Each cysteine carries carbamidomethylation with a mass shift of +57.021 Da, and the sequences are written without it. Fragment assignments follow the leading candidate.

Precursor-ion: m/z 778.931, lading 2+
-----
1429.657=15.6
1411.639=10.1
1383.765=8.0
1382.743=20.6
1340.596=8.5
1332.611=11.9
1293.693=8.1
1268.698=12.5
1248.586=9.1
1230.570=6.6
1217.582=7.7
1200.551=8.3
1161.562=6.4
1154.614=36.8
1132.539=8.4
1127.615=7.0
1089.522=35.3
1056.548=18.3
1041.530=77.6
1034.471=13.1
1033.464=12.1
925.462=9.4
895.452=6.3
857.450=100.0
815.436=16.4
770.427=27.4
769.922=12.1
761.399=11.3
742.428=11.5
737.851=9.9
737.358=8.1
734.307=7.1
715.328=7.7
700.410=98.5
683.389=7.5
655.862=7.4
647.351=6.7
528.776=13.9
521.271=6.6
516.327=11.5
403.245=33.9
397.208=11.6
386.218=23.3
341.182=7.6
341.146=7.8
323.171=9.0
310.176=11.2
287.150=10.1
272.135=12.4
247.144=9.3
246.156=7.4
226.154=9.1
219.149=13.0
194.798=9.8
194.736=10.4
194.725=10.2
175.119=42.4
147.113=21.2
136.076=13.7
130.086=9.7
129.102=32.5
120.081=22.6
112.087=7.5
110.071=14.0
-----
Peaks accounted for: y1 +R 175.12; y6 700.41; y7 +D 815.44; y9 +PE 1041.53; y9²⁺ 521.27; y10 +L 1154.61; y11²⁺ +R 655.86; b2 +VF 247.14; b3 +R 403.25; b4 +L 516.33; b6 +PE 742.43; b7 +D 857.45; b9 +QA 1056.55; b9²⁺ 528.78; b11 +VI 1268.70; b12 +N 1382.74; y2-NH3 272.14; y6-NH3 683.39; y11-NH3 1293.69; y11-NH3²⁺ 647.35; b3-NH3 386.22; a2 219.15; p-H2O²⁺ 769.92; imm R-NH3 112.09; imm F 120.08
Peptide call: VFRLPEDQAVINR
Conf.: 99%
Mods: none
Formula: C69H113N21O20
Monoisotopic mass: 1555.8471 Da
Explained intensity: 58%
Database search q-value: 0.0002
Source protein: Dihydroorotate dehydrogenase (quinone), mitochondrial (DHODH, Q02127)
Organism: Homo sapiens

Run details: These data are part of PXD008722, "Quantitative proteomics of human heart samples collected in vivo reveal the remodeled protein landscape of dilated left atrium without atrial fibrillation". Sample species: Homo sapiens. Conditions of this sample: material: right atrium biopsy; clinical group: mitral valve regurgitation; fraction: 9. Protease: trypsin. Spectra from Q Exactive, fragmentation method HCD.